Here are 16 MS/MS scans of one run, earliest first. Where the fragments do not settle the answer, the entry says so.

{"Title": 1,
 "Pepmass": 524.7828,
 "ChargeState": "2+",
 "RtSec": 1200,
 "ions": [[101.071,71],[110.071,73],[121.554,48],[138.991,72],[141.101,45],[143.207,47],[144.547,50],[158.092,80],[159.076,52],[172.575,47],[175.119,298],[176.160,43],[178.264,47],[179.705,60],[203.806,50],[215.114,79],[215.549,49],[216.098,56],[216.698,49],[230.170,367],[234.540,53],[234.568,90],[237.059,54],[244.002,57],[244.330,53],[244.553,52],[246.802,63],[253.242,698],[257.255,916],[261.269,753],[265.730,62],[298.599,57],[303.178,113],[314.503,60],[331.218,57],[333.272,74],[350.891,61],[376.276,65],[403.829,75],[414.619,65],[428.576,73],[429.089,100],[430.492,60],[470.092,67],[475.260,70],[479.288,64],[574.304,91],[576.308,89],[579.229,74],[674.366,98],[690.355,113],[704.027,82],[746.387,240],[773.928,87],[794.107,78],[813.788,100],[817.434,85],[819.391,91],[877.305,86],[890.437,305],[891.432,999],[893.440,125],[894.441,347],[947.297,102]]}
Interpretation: [TMT6plex]-ENTATAGR
Match confidence: fairly high, 85%
Stretches of unproven order: A4-T5
Peak identities: 175.119 [y1]; 303.178 [y3]; 475.260 [y5]; 576.308 [y6]; 690.355 [y7]; 574.304 [b3]; 746.387 [b5]; 817.434 [b6]; 158.092 [y1-17]; 215.114 [y2-17]; 331.218 [a1]; 230.170 [tag ion]

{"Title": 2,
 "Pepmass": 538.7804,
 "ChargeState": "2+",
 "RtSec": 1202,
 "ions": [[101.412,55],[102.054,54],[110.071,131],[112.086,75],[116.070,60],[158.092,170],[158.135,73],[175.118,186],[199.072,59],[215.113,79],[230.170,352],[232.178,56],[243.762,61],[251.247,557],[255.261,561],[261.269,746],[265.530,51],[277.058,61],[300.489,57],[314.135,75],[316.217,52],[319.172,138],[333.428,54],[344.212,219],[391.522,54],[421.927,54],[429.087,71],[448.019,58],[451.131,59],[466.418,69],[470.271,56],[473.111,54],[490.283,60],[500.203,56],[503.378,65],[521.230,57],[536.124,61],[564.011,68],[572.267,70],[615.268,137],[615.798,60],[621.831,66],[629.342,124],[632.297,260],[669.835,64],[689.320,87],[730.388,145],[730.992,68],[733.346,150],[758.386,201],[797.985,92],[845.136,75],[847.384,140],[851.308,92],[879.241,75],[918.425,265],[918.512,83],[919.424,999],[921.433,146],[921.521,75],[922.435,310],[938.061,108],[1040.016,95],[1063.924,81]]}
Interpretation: [TMT6plex]-NTPSESGR
Match confidence: medium, 70%
Peak identities: 175.118 [y1]; 319.172 [y3]; 632.297 [y6]; 733.346 [y7]; 344.212 [b1]; 629.342 [b4]; 758.386 [b5]; 158.092 [y1-17]; 215.113 [y2-17]; 615.268 [y6-17]; 316.217 [a1]; 730.388 [a5]; 102.054 [imm E]; 112.086 [imm R-17]; 230.170 [tag ion]

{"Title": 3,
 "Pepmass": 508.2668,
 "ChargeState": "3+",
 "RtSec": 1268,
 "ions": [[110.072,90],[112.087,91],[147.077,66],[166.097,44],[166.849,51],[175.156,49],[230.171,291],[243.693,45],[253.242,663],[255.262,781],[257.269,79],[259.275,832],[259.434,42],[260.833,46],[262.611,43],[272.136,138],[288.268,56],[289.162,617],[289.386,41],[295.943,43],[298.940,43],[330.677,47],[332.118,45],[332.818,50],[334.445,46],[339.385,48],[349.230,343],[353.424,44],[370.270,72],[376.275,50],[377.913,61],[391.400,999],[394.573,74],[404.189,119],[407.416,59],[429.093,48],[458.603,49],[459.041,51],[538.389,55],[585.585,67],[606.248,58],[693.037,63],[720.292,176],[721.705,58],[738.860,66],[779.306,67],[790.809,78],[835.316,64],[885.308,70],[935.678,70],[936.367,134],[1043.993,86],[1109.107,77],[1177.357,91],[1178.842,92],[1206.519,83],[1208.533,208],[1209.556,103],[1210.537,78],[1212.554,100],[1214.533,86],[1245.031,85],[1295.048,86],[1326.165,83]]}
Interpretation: [TMT6plex]-K[TMT6plex]TDNSDDNR
Match confidence: fairly high, 95%
Stretches of unproven order: S5-D6, N8-R9
Peak identities: 289.162 [y2]; 404.189 [y3]; 606.248 [y5]; 720.292 [y6]; 835.316 [y7]; 936.367 [y8]; 272.136 [y2-17]; 112.087 [imm R-17]; 230.171 [tag ion]

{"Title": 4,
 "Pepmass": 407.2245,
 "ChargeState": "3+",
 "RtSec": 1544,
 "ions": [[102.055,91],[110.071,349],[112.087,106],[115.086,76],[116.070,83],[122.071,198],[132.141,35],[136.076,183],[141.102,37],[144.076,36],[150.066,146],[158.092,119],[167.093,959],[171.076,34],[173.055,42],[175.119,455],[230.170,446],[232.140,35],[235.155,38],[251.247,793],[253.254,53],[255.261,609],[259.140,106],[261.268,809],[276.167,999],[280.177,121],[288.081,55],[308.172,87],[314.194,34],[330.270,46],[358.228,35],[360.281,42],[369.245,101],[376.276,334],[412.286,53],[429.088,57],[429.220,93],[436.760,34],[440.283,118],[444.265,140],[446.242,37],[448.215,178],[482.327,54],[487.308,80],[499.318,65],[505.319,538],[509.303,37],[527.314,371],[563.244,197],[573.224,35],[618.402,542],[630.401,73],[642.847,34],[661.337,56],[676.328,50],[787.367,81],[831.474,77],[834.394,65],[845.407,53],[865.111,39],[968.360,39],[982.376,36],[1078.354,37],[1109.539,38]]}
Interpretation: [TMT6plex]-RASIDGDTR
Match confidence: fairly high, 95%
Stretches of unproven order: A2-S3, G6-D7
Peak identities: 175.119 [y1]; 276.167 [y2]; 448.215 [y4]; 563.244 [y5]; 676.328 [y6]; 834.394 [y8]; 158.092 [y1-17]; 259.140 [y2-17]; 440.283 [b2-17]; 527.314 [b3-17]; 288.081 [DGD internal]; 112.087 [imm R-17]; 230.170 [tag ion]

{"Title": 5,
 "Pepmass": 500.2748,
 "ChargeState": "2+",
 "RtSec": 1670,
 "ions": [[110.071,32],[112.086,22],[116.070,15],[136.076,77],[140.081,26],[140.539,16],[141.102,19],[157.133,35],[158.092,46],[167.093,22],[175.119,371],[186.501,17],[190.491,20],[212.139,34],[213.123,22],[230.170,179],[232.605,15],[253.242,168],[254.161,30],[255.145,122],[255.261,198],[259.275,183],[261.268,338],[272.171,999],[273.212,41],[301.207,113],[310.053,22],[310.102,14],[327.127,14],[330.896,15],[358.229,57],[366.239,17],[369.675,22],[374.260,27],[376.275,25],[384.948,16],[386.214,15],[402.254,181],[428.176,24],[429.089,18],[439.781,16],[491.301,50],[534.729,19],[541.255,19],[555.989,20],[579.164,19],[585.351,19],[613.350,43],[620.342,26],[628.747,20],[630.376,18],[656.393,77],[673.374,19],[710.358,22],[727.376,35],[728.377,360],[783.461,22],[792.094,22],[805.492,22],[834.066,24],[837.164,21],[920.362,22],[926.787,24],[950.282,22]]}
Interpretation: [TMT6plex]-ATPNDPR
Match confidence: low, 45%
Peak identities: 175.119 [y1]; 272.171 [y2]; 301.207 [b1]; 402.254 [b2]; 613.350 [b4]; 728.377 [b5]; 158.092 [y1-17]; 254.161 [y2-18]; 255.145 [y2-17]; 273.212 [a1]; 374.260 [a2]; 585.351 [a4]; 327.127 [PND internal]; 428.176 [TPND internal]; 112.086 [imm R-17]; 230.170 [tag ion]

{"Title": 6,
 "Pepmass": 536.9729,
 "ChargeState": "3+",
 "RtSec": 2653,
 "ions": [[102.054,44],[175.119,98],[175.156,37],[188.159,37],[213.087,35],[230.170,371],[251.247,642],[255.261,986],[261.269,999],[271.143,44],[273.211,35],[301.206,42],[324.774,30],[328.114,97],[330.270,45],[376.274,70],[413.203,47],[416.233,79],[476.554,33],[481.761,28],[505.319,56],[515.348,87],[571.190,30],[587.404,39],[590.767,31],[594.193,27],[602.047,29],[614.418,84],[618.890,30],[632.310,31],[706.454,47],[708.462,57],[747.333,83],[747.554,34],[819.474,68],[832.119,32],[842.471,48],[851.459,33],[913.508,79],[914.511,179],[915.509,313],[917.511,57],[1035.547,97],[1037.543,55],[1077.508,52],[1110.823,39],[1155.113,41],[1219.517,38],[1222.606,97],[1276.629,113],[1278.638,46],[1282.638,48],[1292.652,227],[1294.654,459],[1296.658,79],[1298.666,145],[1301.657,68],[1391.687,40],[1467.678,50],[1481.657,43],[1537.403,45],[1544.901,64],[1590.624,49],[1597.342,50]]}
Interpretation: [TMT6plex]-ADSEDK[TMT6plex]EK[TMT6plex]
Match confidence: fairly high, 90%
Stretches of unproven order: S3-E4
Peak identities: 376.274 [y1]; 505.319 [y2]; 301.206 [b1]; 416.233 [b2]; 632.310 [b4]; 747.333 [b5]; 273.211 [a1]; 102.054 [imm E]; 230.170 [tag ion]

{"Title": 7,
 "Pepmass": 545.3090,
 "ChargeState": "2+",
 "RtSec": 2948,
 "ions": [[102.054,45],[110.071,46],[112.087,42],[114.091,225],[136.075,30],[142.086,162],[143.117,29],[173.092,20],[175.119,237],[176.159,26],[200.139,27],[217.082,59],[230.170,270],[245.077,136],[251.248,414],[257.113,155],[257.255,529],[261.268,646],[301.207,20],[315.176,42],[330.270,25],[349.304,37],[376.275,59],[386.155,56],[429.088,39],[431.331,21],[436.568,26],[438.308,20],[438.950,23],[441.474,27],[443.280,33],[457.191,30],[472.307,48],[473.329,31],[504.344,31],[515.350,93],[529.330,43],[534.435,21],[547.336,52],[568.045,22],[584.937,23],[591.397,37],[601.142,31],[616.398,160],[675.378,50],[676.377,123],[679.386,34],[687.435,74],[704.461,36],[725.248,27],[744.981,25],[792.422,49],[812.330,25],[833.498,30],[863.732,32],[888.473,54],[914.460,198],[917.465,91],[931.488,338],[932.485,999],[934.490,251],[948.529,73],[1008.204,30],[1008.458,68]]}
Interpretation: [Acetyl]-VDEATK[TMT6plex]R
Match confidence: medium, 70%
Peak identities: 175.119 [y1]; 704.461 [y4]; 833.498 [y5]; 948.529 [y6]; 142.086 [b1]; 257.113 [b2]; 386.155 [b3]; 457.191 [b4]; 515.350 [y2-17]; 616.398 [y3-17]; 687.435 [y4-17]; 114.091 [a1]; 102.054 [imm E]; 112.087 [imm R-17]; 230.170 [tag ion]

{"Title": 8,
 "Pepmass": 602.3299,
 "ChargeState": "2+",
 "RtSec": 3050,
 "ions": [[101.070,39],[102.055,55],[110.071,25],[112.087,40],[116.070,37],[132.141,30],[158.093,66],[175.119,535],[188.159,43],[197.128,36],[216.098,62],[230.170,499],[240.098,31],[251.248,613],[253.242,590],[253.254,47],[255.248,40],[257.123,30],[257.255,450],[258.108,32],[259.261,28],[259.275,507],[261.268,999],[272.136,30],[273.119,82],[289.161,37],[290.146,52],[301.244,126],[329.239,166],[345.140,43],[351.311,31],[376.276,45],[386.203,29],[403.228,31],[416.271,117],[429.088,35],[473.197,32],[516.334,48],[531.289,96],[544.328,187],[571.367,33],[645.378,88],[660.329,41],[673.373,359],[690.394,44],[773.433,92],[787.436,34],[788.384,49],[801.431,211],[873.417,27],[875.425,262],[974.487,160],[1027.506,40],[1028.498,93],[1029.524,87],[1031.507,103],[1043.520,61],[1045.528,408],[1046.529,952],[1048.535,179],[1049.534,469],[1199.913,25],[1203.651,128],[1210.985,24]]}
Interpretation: [TMT6plex]-SINEQLDR
Match confidence: fairly high, 85%
Stretches of unproven order: S1-N3
Peak identities: 175.119 [y1]; 290.146 [y2]; 403.228 [y3]; 531.289 [y4]; 660.329 [y5]; 544.328 [b3]; 673.373 [b4]; 801.431 [b5]; 158.093 [y1-17]; 272.136 [y2-18]; 273.119 [y2-17]; 386.203 [y3-17]; 516.334 [a3]; 645.378 [a4]; 773.433 [a5]; 1203.651 [precursor]; 101.070 [imm Q]; 102.055 [imm E]; 112.087 [imm R-17]; 230.170 [tag ion]

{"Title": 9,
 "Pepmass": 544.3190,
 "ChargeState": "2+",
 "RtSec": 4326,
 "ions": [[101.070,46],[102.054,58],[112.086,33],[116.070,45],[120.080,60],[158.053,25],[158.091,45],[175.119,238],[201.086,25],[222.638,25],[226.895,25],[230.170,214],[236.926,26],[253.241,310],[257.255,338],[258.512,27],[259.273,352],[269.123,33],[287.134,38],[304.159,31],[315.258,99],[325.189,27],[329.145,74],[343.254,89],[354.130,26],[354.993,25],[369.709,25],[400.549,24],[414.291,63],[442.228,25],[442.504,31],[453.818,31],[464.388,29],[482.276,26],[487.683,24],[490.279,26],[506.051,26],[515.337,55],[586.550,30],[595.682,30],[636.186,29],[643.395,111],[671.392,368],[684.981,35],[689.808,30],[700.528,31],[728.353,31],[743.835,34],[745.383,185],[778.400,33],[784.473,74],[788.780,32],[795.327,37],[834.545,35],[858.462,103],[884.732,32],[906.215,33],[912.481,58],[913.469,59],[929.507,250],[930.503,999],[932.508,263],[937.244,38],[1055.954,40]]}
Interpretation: [TMT6plex]-IAEQIER
Match confidence: low, 50%
Peak identities: 175.119 [y1]; 304.159 [y2]; 745.383 [y6]; 343.254 [b1]; 414.291 [b2]; 671.392 [b4]; 784.473 [b5]; 158.091 [y1-17]; 287.134 [y2-17]; 728.353 [y6-17]; 315.258 [a1]; 515.337 [a3]; 643.395 [a4]; 329.145 [AEQ internal]; 442.228 [AEQI internal]; 101.070 [imm Q]; 102.054 [imm E]; 112.086 [imm R-17]; 230.170 [tag ion]

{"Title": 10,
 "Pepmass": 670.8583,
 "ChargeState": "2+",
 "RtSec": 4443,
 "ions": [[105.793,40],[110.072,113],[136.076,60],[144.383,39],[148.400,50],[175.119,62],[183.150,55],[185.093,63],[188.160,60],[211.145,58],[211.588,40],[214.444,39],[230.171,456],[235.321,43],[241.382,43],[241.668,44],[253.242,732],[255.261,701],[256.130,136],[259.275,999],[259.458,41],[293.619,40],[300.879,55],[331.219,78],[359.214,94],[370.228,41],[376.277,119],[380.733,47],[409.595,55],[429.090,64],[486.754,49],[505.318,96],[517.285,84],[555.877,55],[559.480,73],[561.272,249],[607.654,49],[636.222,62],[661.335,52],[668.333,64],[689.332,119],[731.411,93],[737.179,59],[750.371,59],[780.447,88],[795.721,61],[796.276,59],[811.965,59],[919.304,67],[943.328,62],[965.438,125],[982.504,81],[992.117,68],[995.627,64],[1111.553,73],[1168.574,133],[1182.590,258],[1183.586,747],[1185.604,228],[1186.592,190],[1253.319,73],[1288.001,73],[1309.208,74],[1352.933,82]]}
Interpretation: [TMT6plex]-ESDQFEK[TMT6plex]
Match confidence: low, 45%
Peak identities: 376.277 [y1]; 505.318 [y2]; 780.447 [y4]; 982.504 [y6]; 359.214 [b1]; 561.272 [b3]; 689.332 [b4]; 965.438 [b6]; 331.219 [a1]; 661.335 [a4]; 230.171 [tag ion]

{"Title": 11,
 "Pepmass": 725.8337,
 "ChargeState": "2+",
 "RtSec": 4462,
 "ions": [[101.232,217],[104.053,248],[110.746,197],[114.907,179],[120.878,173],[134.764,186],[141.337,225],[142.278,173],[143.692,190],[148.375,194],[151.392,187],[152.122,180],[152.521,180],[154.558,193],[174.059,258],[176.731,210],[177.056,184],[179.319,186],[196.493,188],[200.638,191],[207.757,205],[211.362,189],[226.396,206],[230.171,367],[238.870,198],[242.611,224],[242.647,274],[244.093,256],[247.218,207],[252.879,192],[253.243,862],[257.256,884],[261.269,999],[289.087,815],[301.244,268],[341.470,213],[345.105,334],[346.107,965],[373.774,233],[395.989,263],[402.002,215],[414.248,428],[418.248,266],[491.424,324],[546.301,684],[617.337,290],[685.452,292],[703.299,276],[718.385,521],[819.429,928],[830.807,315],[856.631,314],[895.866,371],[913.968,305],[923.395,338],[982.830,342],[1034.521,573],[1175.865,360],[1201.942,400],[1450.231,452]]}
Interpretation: [Acetyl]-MDGASQTTAGGTVGR
Match confidence: high, 98%
Stretches of unproven order: S5-Q6, G10-R15
Peak identities: 546.301 [y6]; 617.337 [y7]; 718.385 [y8]; 819.429 [y9]; 1034.521 [y11]; 174.059 [b1]; 289.087 [b2]; 346.107 [b3]; 414.248 [y4-18]; 244.093 [DGA internal]; 104.053 [imm M]

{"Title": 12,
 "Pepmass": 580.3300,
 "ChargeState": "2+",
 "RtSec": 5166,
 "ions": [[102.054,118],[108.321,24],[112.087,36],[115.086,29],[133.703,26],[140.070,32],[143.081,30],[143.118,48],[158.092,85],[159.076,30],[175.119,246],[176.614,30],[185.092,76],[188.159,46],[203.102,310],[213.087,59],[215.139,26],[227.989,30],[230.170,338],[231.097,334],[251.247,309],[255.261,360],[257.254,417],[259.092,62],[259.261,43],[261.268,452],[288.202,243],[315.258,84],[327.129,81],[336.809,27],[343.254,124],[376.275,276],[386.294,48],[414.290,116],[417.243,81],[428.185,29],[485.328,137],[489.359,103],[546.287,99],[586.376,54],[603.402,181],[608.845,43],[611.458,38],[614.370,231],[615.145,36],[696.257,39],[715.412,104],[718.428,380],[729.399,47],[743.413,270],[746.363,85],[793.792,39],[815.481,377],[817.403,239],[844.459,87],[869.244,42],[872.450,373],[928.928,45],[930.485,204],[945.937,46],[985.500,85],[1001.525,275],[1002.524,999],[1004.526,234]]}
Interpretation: [TMT6plex]-LAAEEELR
Match confidence: fairly high, 95%
Stretches of unproven order: none
Peak identities: 175.119 [y1]; 288.202 [y2]; 417.243 [y3]; 546.287 [y4]; 746.363 [y6]; 817.403 [y7]; 343.254 [b1]; 414.290 [b2]; 485.328 [b3]; 614.370 [b4]; 743.413 [b5]; 872.450 [b6]; 158.092 [y1-17]; 315.258 [a1]; 386.294 [a2]; 586.376 [a4]; 715.412 [a5]; 844.459 [a6]; 102.054 [imm E]; 112.087 [imm R-17]; 230.170 [tag ion]

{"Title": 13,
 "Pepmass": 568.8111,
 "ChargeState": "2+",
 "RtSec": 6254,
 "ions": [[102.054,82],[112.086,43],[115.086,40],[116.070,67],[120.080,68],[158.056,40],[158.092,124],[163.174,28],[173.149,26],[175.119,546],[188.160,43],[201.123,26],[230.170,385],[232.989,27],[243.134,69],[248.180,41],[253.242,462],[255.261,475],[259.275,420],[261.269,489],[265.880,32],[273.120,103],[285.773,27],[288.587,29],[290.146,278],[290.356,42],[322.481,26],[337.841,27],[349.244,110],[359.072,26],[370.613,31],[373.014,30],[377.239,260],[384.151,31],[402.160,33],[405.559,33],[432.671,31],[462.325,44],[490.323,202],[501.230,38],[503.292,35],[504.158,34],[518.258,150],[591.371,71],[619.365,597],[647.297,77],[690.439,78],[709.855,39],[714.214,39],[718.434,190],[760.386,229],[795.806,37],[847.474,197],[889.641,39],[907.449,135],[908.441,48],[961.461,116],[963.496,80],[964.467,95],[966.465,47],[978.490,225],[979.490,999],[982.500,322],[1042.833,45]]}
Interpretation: [TMT6plex]-FLEDLDR
Match confidence: low, 55%
Peak identities: 175.119 [y1]; 290.146 [y2]; 518.258 [y4]; 647.297 [y5]; 760.386 [y6]; 377.239 [b1]; 490.323 [b2]; 619.365 [b3]; 847.474 [b5]; 158.092 [y1-17]; 273.120 [y2-17]; 501.230 [y4-17]; 349.244 [a1]; 462.325 [a2]; 591.371 [a3]; 102.054 [imm E]; 112.086 [imm R-17]; 120.080 [imm F]; 230.170 [tag ion]

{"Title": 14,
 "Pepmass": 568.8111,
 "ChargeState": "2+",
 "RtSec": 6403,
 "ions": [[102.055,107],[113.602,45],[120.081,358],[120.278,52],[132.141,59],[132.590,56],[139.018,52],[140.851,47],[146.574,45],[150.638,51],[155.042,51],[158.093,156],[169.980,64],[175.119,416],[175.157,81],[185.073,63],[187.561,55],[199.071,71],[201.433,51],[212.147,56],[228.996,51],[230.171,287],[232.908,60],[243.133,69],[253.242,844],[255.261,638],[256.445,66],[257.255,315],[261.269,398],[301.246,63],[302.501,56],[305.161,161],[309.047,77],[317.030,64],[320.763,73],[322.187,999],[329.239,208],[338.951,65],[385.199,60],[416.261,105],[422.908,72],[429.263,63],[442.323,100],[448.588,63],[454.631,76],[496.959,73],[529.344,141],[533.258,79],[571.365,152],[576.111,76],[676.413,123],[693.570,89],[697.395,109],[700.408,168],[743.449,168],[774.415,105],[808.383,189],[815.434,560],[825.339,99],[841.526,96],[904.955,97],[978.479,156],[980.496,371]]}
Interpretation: [TMT6plex]-VLEEDFR
Match confidence: fairly high, 85%
Stretches of unproven order: none
Peak identities: 175.119 [y1]; 322.187 [y2]; 808.383 [y6]; 329.239 [b1]; 442.323 [b2]; 571.365 [b3]; 700.408 [b4]; 815.434 [b5]; 158.093 [y1-17]; 305.161 [y2-17]; 301.246 [a1]; 102.055 [imm E]; 120.081 [imm F]; 230.171 [tag ion]

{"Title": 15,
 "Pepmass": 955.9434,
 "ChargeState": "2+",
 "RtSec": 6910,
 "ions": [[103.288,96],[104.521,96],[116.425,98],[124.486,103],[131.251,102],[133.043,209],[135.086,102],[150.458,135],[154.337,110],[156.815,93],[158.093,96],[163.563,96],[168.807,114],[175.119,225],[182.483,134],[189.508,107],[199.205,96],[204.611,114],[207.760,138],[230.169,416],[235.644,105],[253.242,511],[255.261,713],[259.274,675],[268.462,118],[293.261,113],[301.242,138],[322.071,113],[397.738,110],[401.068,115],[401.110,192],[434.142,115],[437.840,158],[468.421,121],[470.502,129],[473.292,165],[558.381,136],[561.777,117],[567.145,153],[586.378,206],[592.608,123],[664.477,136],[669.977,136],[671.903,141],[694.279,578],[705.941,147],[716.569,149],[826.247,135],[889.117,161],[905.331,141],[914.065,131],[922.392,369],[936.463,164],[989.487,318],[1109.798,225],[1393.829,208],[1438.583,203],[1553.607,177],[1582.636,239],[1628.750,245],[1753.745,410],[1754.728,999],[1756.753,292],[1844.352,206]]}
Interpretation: [TMT6plex]-VGSLC[Carbamidomethyl]QDIDEC[Carbamidomethyl]TER
Match confidence: medium, 80%
Peak identities: 175.119 [y1]; 694.279 [y5]; 922.392 [y7]; 1438.583 [y11]; 1582.636 [y13]; 473.292 [b3]; 586.378 [b4]; 989.487 [b7]; 158.093 [y1-17]; 301.242 [a1]; 558.381 [a4]; 133.043 [imm C(cam)]; 230.169 [tag ion]

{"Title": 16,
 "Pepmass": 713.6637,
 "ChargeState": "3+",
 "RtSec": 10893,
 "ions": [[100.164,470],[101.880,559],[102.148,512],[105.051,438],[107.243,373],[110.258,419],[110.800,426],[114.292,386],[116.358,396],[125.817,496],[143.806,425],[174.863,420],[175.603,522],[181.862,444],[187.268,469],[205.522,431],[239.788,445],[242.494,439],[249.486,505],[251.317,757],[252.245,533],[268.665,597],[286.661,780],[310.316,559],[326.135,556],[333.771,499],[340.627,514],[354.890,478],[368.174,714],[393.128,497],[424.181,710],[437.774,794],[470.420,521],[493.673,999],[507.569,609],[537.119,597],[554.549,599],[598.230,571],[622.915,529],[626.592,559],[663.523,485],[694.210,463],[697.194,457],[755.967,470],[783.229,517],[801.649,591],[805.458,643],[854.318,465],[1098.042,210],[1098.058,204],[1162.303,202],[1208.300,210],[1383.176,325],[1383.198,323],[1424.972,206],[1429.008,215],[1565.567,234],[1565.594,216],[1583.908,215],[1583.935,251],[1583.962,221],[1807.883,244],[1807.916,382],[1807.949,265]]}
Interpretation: unassigned

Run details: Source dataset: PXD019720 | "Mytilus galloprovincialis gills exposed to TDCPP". organism=Mytilus galloprovincialis. Experimental condition: run type: fraction series; material: gills; mixed conditions: control, solvent control (acetone) and TDCPP 10 µg/L at 7 and 28 days; extract: high pH reversed-phase peptide fraction; fraction: fraction 1. Protease: trypsin. The instrument used was LTQ Orbitrap Elite.